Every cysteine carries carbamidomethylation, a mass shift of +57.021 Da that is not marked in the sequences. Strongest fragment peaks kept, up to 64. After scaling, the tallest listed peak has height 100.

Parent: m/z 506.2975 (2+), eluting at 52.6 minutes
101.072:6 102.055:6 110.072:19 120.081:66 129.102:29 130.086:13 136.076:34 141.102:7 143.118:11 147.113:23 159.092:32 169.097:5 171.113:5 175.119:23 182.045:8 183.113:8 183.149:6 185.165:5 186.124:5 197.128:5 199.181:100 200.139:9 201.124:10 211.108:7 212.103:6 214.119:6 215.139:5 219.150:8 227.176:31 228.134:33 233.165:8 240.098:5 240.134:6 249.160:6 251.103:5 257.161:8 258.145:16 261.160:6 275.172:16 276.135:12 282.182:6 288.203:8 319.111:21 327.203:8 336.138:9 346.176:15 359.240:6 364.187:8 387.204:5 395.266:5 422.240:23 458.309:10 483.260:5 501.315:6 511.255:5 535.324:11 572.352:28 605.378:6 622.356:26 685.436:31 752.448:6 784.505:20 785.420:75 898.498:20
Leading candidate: ILYSLFQK (confident, 99%)
PTMs: none; Elemental formula: C50H78N10O12; Calculated monoisotopic mass: 1010.5801 Da; Precursor mass error: +0.4 ppm; Share of listed intensity explained: 59%; Bonds covered: 7 of 7; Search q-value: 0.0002; Source protein: Gamma-parvin (Parvg, Q9ERD8); Species: Mus musculus; Stretches of unproven order: none
Assignments: 147.113 y1 +K | 275.172 y2 +Q | 422.240 y3 +F | 535.324 y4 +L | 622.356 y5 +S | 785.420 y6 +Y | 898.498 y7 +L | 227.176 b2 +IL | 129.102 y1-H2O | 130.086 y1-NH3 | 257.161 y2-H2O | 258.145 y2-NH3 | 199.181 a2 | 183.113 internal SL-H2O | 201.124 internal SL | 233.165 internal LF-CO | 251.103 internal YS | 261.160 internal LF | 276.135 internal FQ | 346.176 internal LYS-H2O | 364.187 internal LYS | 511.255 internal YSLF | 101.072 imm(Q) | 120.081 imm(F) | 136.076 imm(Y)
Likely co-fragmented peptide: LNVLANVIR/2 at m/z 506.32, with 175.119 y1 | 228.134 b2 | 288.203 y2 | 327.203 b3 | 501.315 y4 | 572.352 y5 | 685.436 y6 | 784.505 y7

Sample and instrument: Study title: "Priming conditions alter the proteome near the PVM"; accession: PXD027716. Sample organism: Mus musculus. enzyme=trypsin. For these measurements the instrument was Q Exactive HF and fragmentation was done by HCD.